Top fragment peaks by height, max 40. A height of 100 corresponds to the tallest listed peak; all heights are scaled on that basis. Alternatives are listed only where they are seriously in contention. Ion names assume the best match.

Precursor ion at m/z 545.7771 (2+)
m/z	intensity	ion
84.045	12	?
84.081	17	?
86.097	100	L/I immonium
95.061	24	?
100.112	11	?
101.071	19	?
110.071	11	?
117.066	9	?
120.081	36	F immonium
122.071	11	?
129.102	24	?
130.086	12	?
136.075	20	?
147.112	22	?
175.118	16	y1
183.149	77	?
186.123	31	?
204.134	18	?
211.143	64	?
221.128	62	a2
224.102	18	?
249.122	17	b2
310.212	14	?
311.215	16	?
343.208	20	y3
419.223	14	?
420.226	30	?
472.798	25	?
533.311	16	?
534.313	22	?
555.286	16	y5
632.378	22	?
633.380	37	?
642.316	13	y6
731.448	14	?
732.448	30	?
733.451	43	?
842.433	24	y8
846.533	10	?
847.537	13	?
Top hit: TFSLSPDAPR (fairly confident, 90%)
Chemical formula: C48H75N13O16 | Calculated mass: 1089.5455 Da | Mass error: -5.3 ppm | Explained intensity: 30% | Cleavages seen: 5 of 9 | Protein match: Intercellular adhesion molecule 5 (ICAM5, Q9UMF0) | Residues: 223-232 | Precursor neutral mass: 1089.540 Da

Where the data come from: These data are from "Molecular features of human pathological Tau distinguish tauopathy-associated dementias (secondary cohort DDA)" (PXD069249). The specimen is from Homo sapiens. Brain homogenised, sarkosyl-insoluble fraction isolated, FASP digestion with trypsin, C18 desalting; nanoLC (120 min gradient, C18) on Q Exactive, label-free DDA with HCD. Conditions of this sample: material: brain tissue, Brodmann area 39; extract: sarkosyl-insoluble fraction; clinical group: progressive supranuclear palsy. Proteolysis was carried out with trypsin. Measured on Q Exactive HF (HCD).